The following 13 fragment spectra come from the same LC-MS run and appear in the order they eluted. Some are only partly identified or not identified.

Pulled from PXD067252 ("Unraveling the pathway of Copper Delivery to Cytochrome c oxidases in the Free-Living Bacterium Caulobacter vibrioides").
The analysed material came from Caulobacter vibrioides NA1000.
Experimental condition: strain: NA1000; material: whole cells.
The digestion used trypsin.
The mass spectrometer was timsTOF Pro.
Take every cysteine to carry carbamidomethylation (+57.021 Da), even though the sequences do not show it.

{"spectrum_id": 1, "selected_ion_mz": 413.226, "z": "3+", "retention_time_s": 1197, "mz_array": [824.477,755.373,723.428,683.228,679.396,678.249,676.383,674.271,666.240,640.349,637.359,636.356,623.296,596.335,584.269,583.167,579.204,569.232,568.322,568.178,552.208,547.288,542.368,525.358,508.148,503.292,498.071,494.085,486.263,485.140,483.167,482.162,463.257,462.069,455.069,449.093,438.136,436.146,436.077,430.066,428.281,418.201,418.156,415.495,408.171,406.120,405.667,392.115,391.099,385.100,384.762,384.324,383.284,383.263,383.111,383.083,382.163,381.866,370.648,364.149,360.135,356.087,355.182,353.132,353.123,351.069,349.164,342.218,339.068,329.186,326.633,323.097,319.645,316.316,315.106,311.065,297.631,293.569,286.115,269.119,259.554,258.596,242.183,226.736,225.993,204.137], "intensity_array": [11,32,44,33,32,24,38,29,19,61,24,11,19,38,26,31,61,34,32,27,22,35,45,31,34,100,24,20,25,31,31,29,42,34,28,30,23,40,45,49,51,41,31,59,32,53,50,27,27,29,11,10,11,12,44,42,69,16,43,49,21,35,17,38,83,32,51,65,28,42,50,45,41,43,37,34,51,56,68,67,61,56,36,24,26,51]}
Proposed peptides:
  VDQAALHTAGVR | good
Neutral mass: 1236.656 Da
Annotation:
503.292	y5
640.349	y6
486.263	y5-NH3
824.477	y8

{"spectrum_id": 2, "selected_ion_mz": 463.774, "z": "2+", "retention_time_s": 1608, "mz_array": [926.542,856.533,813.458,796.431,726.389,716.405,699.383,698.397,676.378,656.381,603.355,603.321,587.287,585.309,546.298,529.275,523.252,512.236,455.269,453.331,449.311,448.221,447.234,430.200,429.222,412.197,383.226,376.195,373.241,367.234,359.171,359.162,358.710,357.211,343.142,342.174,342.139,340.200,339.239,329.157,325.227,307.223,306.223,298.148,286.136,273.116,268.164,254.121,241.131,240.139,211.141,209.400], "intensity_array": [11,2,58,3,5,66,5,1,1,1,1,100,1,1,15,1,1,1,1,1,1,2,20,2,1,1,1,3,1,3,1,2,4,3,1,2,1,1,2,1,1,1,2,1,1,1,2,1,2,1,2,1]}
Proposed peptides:
  LPLGVANSR | firm
Neutral mass: 925.533 Da
Annotation:
603.321	y6
716.405	y7
813.458	y8
447.234	y4
546.298	y5
926.542	precursor
699.383	y7-NH3
358.710	y7++
376.195	y3
367.234	internal-PLGV
796.431	y8-NH3
430.200	y4-NH3
211.141	b2
306.223	b3-H2O
268.164	internal-PLG
342.174	internal-GVAN
585.309	y6-H2O
698.397	y7-H2O
455.269	precursor-NH3++
359.171	y3-NH3
529.275	y5-NH3
429.222	y4-H2O

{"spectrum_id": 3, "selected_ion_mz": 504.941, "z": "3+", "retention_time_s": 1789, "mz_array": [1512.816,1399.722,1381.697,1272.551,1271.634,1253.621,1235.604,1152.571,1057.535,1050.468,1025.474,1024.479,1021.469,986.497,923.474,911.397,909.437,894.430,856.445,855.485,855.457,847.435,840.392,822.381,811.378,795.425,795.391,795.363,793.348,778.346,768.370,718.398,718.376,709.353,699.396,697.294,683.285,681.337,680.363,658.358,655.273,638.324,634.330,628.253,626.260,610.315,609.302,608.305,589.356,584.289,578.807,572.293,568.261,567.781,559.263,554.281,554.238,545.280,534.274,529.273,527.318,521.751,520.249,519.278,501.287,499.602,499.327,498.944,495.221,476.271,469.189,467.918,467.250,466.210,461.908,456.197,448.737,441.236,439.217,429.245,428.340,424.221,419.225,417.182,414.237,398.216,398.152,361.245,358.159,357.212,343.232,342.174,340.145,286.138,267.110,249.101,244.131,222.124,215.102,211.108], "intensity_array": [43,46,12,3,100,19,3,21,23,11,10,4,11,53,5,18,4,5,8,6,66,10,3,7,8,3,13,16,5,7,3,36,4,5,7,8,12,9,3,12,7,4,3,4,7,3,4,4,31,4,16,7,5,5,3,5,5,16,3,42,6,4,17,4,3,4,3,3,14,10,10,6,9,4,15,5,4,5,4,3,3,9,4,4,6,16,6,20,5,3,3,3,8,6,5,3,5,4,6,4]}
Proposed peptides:
  LKDVAMHELDLTK | firm
Neutral mass: 1511.801 Da
Annotation:
1271.634	y11
855.457	y7
986.497	y8
1399.722	y12
1512.816	precursor
529.273	y9++
718.398	y6
589.356	y5
1057.535	y9
1152.571	b10
361.245	y3
1253.621	y11-H2O
398.216	b7++
578.807	y10++
495.221	internal-HELD
658.358	b6
469.189	internal-AMHE
476.271	y4
467.250	y12+++
340.145	internal-AMH
215.102	internal-DV
398.152	internal-MHE
286.138	internal-DVA
414.237	internal-KDVA
527.318	b5
267.110	internal-HE
244.131	internal-KD
358.159	internal-ELD
567.781	b10-H2O++
519.278	b9++
417.182	internal-DVAM
419.225	y7-H2O++
357.212	b3
499.327	a5
343.232	y3-H2O
498.944	precursor-H2O+++
795.425	b7

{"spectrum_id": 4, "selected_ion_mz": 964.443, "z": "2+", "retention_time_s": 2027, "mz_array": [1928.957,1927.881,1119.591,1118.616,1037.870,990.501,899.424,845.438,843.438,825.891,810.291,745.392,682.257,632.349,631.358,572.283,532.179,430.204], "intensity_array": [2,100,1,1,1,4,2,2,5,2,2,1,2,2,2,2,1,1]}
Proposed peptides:
  MFCGGAGEKFPDIANASR | tentative
Neutral mass: 1926.871 Da
Annotation:
1927.881	precursor
843.438	y8
990.501	y9
631.358	y6
810.291	b8
430.204	y4-NH3
745.392	y15++
1118.616	y10

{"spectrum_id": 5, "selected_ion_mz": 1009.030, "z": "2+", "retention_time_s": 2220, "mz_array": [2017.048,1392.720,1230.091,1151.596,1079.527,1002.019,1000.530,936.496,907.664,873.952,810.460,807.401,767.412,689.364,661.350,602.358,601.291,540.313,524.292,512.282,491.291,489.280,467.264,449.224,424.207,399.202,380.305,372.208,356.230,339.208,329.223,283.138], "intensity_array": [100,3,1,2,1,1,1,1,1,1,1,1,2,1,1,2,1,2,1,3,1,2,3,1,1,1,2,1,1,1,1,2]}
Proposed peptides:
  AGAAGALGGAVAAGQEYIEGRK | good
Neutral mass: 2016.045 Da
Annotation:
2017.048	precursor
512.282	b7
489.280	y4
602.358	y5
399.202	b6
936.496	y20-NH3++
1079.527	y9
1000.530	precursor-NH3++
873.952	y18++

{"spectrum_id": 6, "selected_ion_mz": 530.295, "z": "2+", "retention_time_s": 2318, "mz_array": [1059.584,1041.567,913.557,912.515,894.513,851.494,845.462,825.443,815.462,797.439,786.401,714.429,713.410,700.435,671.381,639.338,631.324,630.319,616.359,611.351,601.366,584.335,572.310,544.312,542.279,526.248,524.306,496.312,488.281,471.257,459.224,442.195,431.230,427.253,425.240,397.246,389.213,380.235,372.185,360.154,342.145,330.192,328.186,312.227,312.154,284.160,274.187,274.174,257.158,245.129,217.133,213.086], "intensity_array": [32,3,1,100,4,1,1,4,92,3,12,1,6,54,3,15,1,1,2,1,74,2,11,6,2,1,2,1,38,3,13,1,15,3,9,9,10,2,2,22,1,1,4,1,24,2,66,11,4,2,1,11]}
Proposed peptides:
  FPDVIVDVR | firm
Neutral mass: 1058.575 Da
Annotation:
912.515	y8
815.462	y7
601.366	y5
274.187	y2
700.435	y6
488.281	y4
1059.584	precursor
312.154	internal-PDV
360.154	b3
431.230	a4
639.338	internal-PDVIVD
459.224	b4
786.401	b7
213.086	internal-PD
572.310	b5
389.213	y3
425.240	internal-PDVI
544.312	a5
894.513	y8-H2O
257.158	y2-NH3
328.186	internal-DVI
427.253	internal-DVIV
671.381	b6
471.257	y4-NH3
524.306	internal-PDVIV
584.335	y5-NH3
245.129	b2
372.185	y3-NH3
217.133	a2
342.145	b3-H2O
312.227	internal-VIV

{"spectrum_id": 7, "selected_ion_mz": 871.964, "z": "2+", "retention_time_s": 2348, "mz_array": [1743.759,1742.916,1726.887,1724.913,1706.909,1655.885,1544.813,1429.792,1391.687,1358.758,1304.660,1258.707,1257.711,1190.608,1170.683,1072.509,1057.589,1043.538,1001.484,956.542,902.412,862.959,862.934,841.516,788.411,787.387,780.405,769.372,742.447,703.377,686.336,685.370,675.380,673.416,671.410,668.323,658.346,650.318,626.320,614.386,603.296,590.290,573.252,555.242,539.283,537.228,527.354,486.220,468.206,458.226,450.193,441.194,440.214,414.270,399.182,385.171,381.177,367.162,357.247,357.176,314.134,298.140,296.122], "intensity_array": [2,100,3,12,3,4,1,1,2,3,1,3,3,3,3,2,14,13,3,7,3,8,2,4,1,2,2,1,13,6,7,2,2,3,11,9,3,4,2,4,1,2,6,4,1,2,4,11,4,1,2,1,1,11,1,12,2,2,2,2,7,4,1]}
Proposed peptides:
  SPEATSLTDVAGSIGPLK | firm
Neutral mass: 1741.913 Da
Annotation:
1742.916	precursor
1057.589	y11
742.447	y8
385.171	b4
671.410	y7
486.220	b5
414.270	y4
668.323	b7-H2O
862.959	precursor-H2O++
314.134	b3
686.336	b7
956.542	y10
573.252	b6
614.386	y6
841.516	y9
468.206	b5-H2O
1655.885	y17
527.354	y5
555.242	b6-H2O
298.140	internal-PEA
902.412	b9
1258.707	y13 13C
1358.758	y14
1170.683	y12
1001.484	b10
1257.711	y13
658.346	a7
357.176	a4
787.387	b8
1072.509	b11
367.162	b4-H2O
357.247	y3
458.226	a5
296.122	b3-H2O
769.372	b8-H2O
1429.792	y15

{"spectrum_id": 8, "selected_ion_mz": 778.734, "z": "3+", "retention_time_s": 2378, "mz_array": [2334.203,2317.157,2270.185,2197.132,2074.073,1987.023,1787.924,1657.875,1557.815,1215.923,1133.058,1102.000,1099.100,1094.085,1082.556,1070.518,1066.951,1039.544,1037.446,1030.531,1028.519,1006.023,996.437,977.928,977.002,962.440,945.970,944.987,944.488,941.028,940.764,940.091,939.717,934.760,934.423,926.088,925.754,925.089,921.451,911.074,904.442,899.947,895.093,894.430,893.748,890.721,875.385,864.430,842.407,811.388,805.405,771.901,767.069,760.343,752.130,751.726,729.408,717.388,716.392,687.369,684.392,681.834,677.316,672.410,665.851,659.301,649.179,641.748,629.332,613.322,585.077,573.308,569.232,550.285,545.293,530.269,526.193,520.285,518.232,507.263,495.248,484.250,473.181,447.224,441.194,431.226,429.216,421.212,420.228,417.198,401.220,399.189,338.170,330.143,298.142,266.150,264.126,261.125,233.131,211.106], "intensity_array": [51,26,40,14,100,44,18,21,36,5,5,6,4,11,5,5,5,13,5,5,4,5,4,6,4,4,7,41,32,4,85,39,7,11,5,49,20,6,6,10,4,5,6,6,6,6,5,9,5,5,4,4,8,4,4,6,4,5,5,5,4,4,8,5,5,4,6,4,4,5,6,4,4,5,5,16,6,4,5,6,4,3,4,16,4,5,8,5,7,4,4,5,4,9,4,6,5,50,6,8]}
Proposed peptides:
  M(+15.99)LSVTEVQTLQSMIGRPNTGR | good
Neutral mass: 2333.180 Da
Annotation:
2074.073	y19
261.125	b2
1987.023	y18
944.987	b17++ 13C
944.488	b17++
1657.875	y15
530.269	b5-H2O
447.224	b4
1094.085	y20++
330.143	b3-H2O
677.316	b6
429.216	b4-H2O
233.131	a2
1028.519	y19-H2O++
417.198	internal-SVTE
904.442	b8
659.301	b6-H2O

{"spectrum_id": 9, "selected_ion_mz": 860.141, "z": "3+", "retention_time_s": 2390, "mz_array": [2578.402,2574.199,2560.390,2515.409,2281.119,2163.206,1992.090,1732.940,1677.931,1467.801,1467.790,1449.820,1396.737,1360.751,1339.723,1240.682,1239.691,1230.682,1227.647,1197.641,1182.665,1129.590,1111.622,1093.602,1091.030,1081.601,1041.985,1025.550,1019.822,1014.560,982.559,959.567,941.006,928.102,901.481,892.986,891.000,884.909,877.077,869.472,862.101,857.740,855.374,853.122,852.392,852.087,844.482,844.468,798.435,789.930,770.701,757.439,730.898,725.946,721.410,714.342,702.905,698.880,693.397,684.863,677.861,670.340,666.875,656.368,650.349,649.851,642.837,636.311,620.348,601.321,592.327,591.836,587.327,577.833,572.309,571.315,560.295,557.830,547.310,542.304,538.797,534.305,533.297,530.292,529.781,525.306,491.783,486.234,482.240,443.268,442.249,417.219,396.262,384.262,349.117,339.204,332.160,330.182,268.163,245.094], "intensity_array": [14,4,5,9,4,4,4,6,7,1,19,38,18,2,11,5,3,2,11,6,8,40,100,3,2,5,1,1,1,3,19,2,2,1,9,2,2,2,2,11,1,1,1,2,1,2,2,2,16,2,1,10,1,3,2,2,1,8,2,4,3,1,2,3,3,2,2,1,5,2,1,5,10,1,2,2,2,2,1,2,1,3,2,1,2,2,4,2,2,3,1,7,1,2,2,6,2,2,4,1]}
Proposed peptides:
  KLEEAGAVAIM(+15.99)PLGAPIGSGLGIQNR | firm
Neutral mass: 2577.401 Da
Annotation:
1111.622	y11
1129.590	b11
1449.820	y15
982.559	b10
1467.790	b15
1396.737	b14
798.435	b8
2578.402	precursor
1339.723	b13
869.472	b9
757.439	y7
587.327	y5
901.481	y9
698.880	b14++
1182.665	y12
1677.931	b17
417.219	y3
339.204	internal-PLGA
591.836	y12++
1081.601	b23++
620.348	y13++
491.783	b10++
1992.090	b21
1014.560	y10
1239.691	y13
1093.602	y11-H2O
571.315	b5
891.000	y18++
844.468	y8
525.306	internal-PIGSGL
789.930	y16-H2O++
442.249	y9-H2O++
245.094	internal-M(+15.99)P
547.310	y11-H2O++

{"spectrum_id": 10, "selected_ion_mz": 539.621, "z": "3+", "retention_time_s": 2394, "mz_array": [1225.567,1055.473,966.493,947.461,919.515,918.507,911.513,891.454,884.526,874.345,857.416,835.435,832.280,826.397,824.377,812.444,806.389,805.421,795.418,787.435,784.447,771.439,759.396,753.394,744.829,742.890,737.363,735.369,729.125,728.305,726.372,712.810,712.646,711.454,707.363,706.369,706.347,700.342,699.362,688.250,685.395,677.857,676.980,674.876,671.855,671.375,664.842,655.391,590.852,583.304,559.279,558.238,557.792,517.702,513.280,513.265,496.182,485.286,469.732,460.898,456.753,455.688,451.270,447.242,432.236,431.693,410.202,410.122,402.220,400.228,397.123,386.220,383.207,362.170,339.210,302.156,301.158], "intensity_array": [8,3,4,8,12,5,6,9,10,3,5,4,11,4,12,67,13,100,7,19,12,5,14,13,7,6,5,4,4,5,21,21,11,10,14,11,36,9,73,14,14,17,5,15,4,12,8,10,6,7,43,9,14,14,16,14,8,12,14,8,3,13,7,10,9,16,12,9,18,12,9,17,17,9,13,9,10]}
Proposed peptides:
  RGEAVWIVFDTPAR | good
Neutral mass: 1615.841 Da
Annotation:
805.421	y7
699.362	b6
812.444	b7
559.279	y5
706.347	y6
513.280	b5
784.447	a7
485.286	a5
362.170	internal-VFD
795.418	b7-NH3
911.513	b8
918.507	y8

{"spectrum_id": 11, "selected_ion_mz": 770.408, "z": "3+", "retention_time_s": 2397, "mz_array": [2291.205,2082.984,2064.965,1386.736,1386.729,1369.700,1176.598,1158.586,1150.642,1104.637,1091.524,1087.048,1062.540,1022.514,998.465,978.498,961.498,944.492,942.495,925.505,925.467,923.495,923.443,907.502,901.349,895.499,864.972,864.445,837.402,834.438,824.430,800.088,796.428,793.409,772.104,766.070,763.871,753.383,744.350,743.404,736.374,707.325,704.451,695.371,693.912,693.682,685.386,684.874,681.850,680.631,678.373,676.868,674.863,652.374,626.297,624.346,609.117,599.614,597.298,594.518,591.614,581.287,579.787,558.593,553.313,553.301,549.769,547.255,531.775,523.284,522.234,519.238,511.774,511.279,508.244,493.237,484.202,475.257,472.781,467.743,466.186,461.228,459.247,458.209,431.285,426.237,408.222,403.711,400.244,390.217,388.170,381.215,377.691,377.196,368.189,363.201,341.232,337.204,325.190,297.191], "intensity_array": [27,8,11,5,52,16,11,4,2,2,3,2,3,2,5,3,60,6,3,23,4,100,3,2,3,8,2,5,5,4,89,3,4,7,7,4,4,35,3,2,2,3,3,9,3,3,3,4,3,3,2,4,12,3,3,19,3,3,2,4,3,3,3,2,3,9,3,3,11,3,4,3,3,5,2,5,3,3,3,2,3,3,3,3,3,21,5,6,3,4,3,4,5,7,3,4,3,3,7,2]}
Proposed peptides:
  RIAPDAEAVPLNTPADLEAFAK | firm
Neutral mass: 2308.202 Da
Annotation:
923.495	b9
824.430	b8
961.498	y9
1386.729	y13
753.383	b7
426.237	internal-PLNT
624.346	b6
1369.700	y13-NH3
674.863	b13++
531.775	y10++
1176.598	y11
895.499	a9
325.190	internal-PLN
793.409	y7
377.196	b7++
403.711	b8-H2O++
864.445	y8
1158.586	y11-H2O
684.874	y13-H2O++
796.428	a8
834.438	y16-H2O++
1062.540	y10
579.787	y11-H2O++
341.232	b3
368.189	b7-H2O++
553.313	b5
523.284	internal-PLNTP
484.202	internal-PDAEA
678.373	y6
736.374	b7-NH3
743.404	y14++

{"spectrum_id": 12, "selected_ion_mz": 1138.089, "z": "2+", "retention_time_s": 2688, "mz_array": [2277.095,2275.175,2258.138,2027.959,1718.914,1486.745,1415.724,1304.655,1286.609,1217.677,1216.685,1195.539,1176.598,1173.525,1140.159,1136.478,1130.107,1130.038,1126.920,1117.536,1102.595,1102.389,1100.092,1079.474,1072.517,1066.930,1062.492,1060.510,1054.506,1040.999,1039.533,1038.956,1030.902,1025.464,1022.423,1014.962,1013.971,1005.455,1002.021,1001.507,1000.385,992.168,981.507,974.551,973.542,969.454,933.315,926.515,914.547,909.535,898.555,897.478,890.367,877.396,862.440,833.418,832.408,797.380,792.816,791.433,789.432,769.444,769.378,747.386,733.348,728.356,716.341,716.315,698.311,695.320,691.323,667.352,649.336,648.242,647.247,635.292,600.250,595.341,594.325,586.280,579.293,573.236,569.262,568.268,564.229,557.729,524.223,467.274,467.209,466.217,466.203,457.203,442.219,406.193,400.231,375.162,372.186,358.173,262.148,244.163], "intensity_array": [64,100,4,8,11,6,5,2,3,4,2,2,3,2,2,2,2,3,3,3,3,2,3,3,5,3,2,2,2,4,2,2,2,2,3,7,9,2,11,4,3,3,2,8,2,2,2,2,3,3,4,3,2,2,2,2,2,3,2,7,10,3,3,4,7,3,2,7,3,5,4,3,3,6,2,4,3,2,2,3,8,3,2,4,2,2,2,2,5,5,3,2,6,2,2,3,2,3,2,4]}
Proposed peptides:
  VVDNGTFVNNLEIAPILGM(+15.99)SR | good
Neutral mass: 2274.163 Da
Annotation:
2275.175	precursor
789.432	y7
579.293	y5
716.315	b7-NH3
733.348	b7
1486.745	b14
1415.724	b13
568.268	b6-H2O
586.280	b6
466.203	y4
1102.595	y10
262.148	y2
569.262	b6-NH3
981.507	y18++
973.542	y9
832.408	b8
1060.510	b10

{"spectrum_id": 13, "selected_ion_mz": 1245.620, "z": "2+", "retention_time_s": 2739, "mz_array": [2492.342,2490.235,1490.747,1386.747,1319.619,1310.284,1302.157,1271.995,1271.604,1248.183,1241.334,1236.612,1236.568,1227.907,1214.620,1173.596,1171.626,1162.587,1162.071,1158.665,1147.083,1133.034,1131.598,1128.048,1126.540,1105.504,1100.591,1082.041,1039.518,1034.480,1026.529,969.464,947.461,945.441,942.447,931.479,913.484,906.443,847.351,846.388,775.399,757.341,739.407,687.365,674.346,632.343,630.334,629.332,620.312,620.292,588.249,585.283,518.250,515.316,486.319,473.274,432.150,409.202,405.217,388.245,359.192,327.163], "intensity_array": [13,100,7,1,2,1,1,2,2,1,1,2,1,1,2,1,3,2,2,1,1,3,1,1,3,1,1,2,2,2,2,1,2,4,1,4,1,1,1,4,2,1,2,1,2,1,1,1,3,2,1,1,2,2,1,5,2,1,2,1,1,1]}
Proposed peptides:
  ILGMVDGCVLLVDAEEGVM(+15.99)PQTK | good
Neutral mass: 2489.225 Da
Annotation:
2490.235	precursor
473.274	y4
846.388	b8
945.441	b9
1171.626	b11
620.312	y5
1034.480	y9
1236.612	precursor-H2O++
1319.619	y12
1105.504	y10
359.192	y3-NH3
629.332	b6